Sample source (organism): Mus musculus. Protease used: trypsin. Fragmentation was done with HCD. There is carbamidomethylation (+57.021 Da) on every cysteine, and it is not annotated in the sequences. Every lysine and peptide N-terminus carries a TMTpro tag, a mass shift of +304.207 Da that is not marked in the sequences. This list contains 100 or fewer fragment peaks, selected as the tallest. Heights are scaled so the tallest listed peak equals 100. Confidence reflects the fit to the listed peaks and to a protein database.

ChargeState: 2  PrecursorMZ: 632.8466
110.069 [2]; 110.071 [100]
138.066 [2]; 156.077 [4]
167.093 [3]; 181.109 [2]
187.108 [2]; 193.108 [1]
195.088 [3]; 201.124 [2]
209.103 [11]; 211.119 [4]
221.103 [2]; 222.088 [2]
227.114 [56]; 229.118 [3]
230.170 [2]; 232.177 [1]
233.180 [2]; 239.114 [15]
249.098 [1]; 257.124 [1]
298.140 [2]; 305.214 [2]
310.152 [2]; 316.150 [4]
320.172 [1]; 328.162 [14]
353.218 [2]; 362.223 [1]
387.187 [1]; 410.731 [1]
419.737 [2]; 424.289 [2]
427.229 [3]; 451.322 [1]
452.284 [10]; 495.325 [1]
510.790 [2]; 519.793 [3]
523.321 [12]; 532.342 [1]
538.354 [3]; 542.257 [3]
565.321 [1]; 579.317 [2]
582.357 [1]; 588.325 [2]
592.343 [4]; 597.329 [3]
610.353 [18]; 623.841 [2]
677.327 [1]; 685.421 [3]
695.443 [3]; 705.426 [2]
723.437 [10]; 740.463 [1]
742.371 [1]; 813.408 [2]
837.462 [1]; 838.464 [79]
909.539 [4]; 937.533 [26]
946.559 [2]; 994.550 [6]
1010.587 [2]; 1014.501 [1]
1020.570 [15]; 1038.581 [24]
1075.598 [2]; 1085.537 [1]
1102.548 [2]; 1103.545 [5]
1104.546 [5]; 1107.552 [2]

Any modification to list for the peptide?
No, none.

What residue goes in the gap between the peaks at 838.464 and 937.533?
gap=99.069; residue=valine (V); residue mass=99.068

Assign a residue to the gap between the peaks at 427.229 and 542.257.
A residue mass of 115.027, that of aspartate (D), matches the observed gap of 115.028.

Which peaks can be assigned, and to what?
[(110.071, "immonium H"), (201.124, "SL internal"), (209.103, "y2-H2O"), (211.119, "TH-CO internal"), (221.103, "TH-H2O internal"), (227.114, "y2"), (229.118, "LD internal"), (239.114, "TH internal"), (298.140, "SLD-H2O internal"), (305.214, "intact tag"), (310.152, "y3-H2O"), (316.150, "SLD internal"), (328.162, "y3"), (387.187, "ASLD internal"), (424.289, "a1"), (427.229, "y4"), (452.284, "b1"), (495.325, "a2"), (523.321, "b2"), (542.257, "y5"), (579.317, "b8-H2O²⁺"), (582.357, "a3"), (588.325, "b8²⁺"), (592.343, "b3-H2O"), (610.353, "b3"), (623.841, "precursor-H2O²⁺"), (695.443, "a4"), (705.426, "b4-H2O"), (723.437, "b4"), (742.371, "y7"), (813.408, "y8"), (838.464, "b5"), (909.539, "a6"), (937.533, "b6"), (1010.587, "a7"), (1020.570, "b7-H2O"), (1038.581, "b7")]

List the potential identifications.
FASLDVTHA - firm, 99%

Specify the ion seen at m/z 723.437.
The peak at m/z 723.437 is the ion b4, which here means the first 4 residues (FASL), charge 1+.

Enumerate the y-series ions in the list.
y2, y3, y4, y5, y7 and y8.

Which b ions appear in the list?
b1, b2, b3, b4, b5, b6, b7 and b8.

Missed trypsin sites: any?
There are none.